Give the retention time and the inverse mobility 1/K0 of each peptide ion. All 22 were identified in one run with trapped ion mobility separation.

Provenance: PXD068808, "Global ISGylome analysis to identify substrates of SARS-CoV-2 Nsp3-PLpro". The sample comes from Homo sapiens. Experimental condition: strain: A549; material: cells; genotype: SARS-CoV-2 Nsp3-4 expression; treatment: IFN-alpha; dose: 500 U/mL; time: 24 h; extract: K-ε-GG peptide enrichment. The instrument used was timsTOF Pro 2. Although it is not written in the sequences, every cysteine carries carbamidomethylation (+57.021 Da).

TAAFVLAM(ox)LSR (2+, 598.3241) RT 40.1 min; 1/K0 = 0.867
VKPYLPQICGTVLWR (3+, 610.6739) RT 42.4 min; 1/K0 = 0.778
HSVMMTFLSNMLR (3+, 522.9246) RT 49.3 min; 1/K0 = 0.805
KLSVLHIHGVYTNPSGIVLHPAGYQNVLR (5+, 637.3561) RT 37.3 min; 1/K0 = 0.922
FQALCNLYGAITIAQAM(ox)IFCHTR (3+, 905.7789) RT 54.6 min; 1/K0 = 1.109
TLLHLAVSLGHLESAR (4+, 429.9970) RT 39.6 min; 1/K0 = 0.813
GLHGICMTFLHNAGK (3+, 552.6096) RT 34.0 min; 1/K0 = 0.817
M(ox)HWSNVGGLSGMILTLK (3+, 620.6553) RT 44.0 min; 1/K0 = 0.874
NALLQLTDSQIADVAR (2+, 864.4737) RT 42.7 min; 1/K0 = 1.042
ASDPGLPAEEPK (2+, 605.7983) RT 24.1 min; 1/K0 = 0.858
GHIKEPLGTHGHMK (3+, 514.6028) RT 15.3 min; 1/K0 = 0.784
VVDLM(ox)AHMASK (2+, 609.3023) RT 24.1 min; 1/K0 = 0.886
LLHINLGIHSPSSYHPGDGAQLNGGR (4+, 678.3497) RT 33.8 min; 1/K0 = 0.878
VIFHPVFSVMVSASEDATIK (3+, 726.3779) RT 45.4 min; 1/K0 = 0.871
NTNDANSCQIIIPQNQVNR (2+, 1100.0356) RT 30.1 min; 1/K0 = 1.158
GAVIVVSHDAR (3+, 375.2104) RT 21.7 min; 1/K0 = 0.703
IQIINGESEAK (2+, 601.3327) RT 37.9 min; 1/K0 = 0.891
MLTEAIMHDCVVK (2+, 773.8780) RT 33.4 min; 1/K0 = 1.012
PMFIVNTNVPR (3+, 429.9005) RT 37.1 min; 1/K0 = 0.756
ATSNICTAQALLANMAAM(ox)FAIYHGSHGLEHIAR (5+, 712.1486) RT 50.6 min; 1/K0 = 0.893
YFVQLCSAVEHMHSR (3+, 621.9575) RT 34.3 min; 1/K0 = 0.862
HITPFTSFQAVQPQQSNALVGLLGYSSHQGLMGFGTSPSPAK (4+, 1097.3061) RT 49.4 min; 1/K0 = 0.980